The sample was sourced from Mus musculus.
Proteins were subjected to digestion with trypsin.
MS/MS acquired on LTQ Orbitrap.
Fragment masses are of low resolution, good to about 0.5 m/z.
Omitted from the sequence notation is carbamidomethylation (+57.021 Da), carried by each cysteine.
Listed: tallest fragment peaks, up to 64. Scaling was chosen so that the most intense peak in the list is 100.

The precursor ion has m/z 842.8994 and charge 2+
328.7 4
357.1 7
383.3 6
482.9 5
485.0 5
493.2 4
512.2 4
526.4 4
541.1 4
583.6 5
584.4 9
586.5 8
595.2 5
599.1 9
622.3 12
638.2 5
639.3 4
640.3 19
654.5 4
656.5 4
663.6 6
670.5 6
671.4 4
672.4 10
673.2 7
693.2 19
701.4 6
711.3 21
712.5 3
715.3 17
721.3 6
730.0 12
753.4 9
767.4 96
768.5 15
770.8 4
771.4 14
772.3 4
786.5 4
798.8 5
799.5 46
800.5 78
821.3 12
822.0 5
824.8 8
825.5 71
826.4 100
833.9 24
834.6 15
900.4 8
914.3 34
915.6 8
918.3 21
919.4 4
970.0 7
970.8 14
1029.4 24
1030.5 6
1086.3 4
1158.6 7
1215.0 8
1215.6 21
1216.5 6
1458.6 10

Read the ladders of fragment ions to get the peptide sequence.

The 2+ precursor ion, m/z 842.8994, has neutral mass 1683.784 Da.

y series, C-terminal residue first, counted from water plus a proton (19.018):
y(n) 383.3: +364.3 = residues not identified by this step
y(n) 512.2: +128.9 = E
y(n) 599.1: +86.9 = S
y(n) 670.5: +71.4 = A
y(n) 767.4: +96.9 = P
y(n) 914.3: +146.9 = F
y(n) 1029.4: +115.1 = D
y(n) 1158.6: +129.2 = E
y(n) 1215.6: +57.0 = G
y(n) 1458.6: +243.0 = a gap (could be D + K/Q, or E + N, or G + W, or R + S, in either order)
Going from the last y ion to the whole peptide (MH+): 226.2 = a gap (could be E + P, or L/I + L/I, in either order)

The b ions, taken from the N-terminus, build up from a proton (1.007):
b(n) 771.4: +770.4 = residues not identified by this step
b(n) 918.3: +146.9 = F
b(n) 1086.3: +168.0 = a gap (could be A + P, in either order)

Together the steps give <gap 226.2><gap 243.0>GEDFPASE<gap 364.3>, with each open stretch written as its mass.

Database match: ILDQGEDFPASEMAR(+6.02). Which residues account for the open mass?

The gap of 226.2 is IL, calculated 226.168.
The gap of 243.0 is DQ, calculated 243.086.
The gap of 364.3 is MAR(+6.02), calculated 364.199.
Calculated mass 1683.787 Da; observed 1683.784 Da.

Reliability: 99%
Peak annotations:
  383.3 y3+
  512.2 y4+
  599.1 y5+
  670.5 y6+
  767.4 y7+
  914.3 y8+
  1029.4 y9+
  1158.6 y10+
  1215.6 y11+
  672.4 y12++
  1458.6 y13+
  730.0 y13++
  786.5 y14++
  771.4 b7+
  918.3 b8+
  1086.3 b10+
  638.2 b6-H2O+
  753.4 b7-H2O+
  900.4 b8-H2O+
  833.9 p-H2O++
  768.5 y7+ 13C
  772.3 b7+ 13C
  919.4 b8+ 13C
  1030.5 y9+ 13C
  1216.5 y11+ 13C